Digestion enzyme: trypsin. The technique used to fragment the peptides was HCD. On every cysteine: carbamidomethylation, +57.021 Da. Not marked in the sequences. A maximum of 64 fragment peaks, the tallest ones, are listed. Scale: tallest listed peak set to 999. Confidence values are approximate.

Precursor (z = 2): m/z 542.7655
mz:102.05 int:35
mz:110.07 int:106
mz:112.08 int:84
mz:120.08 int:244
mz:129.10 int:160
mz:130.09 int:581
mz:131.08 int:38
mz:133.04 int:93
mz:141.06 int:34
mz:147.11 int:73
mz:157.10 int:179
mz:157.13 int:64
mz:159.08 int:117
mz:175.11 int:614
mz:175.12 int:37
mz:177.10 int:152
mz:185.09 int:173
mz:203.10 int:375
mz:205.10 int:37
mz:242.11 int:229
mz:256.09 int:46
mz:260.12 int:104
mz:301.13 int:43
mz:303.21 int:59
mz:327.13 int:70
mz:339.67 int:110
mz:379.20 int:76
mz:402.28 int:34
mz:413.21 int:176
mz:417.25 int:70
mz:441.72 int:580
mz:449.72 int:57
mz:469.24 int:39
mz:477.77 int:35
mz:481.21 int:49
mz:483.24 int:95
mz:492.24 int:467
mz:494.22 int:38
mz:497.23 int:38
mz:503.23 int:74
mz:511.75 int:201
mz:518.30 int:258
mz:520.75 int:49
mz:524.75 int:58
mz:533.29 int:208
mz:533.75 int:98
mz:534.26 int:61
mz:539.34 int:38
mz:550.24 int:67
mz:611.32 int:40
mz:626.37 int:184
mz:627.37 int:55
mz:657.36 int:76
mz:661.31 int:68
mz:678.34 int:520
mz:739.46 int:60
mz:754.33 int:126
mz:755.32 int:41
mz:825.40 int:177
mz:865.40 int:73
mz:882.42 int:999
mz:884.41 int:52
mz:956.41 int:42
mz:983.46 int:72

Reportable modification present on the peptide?
No, none to report.

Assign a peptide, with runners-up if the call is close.
TTGFCTNRK (prob. 99%)

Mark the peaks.
120.08 imm(F)
129.10 y1-H2O
130.09 y1-NH3
131.08 int. TG-CO
133.04 imm(C(cam))
141.06 int. TG-H2O
147.11 y1
159.08 int. TG
175.11 a2
177.10 int. GF-CO
185.09 b2-H2O
203.10 b2
205.10 int. GF
242.11 b3-H2O
260.12 b3
303.21 y2
339.67 y5++
413.21 y6++
417.25 y3
441.72 y7++
483.24 y8-H2O++
492.24 y8++
518.30 y4
661.31 y5-NH3
678.34 y5
825.40 y6
865.40 y7-NH3
882.42 y7

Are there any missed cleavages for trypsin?
Missed cleavage count: 1; located after R8.

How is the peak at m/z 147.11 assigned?
The peak at m/z 147.11 comes from y1, that is, the last residue (K), charge 1+.

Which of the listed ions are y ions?
y1, y2, y3, y4, y5, y6, y7 and y8.

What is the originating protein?
Collagen alpha-1(XI) chain (COL11A1, P12107), residues 57 to 65.